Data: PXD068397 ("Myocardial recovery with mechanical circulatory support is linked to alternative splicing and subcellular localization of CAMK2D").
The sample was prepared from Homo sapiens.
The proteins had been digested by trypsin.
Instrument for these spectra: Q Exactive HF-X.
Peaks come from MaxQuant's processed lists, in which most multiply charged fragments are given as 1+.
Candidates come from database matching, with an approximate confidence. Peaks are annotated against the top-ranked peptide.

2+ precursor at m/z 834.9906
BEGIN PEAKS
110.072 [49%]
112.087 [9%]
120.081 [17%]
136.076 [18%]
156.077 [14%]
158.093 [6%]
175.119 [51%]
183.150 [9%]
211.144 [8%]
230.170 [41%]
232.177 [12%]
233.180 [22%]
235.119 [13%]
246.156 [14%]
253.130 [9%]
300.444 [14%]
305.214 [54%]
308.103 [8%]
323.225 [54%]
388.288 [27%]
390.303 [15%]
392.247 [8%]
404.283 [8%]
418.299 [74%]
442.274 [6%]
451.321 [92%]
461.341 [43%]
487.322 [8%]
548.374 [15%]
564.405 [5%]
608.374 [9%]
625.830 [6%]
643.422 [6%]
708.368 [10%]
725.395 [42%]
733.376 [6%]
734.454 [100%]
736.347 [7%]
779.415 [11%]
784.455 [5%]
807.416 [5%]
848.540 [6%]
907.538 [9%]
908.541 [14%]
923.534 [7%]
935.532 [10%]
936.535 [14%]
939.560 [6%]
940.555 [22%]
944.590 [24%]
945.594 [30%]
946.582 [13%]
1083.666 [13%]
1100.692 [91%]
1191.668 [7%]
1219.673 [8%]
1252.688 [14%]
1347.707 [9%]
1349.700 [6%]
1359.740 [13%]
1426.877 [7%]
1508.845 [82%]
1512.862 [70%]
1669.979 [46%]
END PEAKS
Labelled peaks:
  451.321 y1 +K(tmtpro)
  734.454 y3 +PW
  944.590 y5 +PL
  1100.692 y6 +R
  418.299 b1 +(tmtpro)-L
  725.395 b3 +C(triox)R
  935.532 b5 +PL
  1083.666 y6-NH3
  708.368 b3-NH3
  390.303 a1
  907.538 a5
  112.087 imm(R-NH3)
  305.214 tag ion
Best match: (tmtpro)-LC(triox)RPLPWK(tmtpro) (prob. 0.90)
Elemental formula: C64[13C]14H127N15[15N]4O18S | Calculated mass: 1667.9678 Da | Error: -0.7 ppm | Bond coverage: 5 of 7 | From protein: Mitochondrial nucleoid-associated protein 1 (MTNAP1, Q9BSJ5) | Protein positions: 579-586 | Precursor neutral mass: 1667.967 Da | Residues the ladder does not order: P4-L5, P6-W7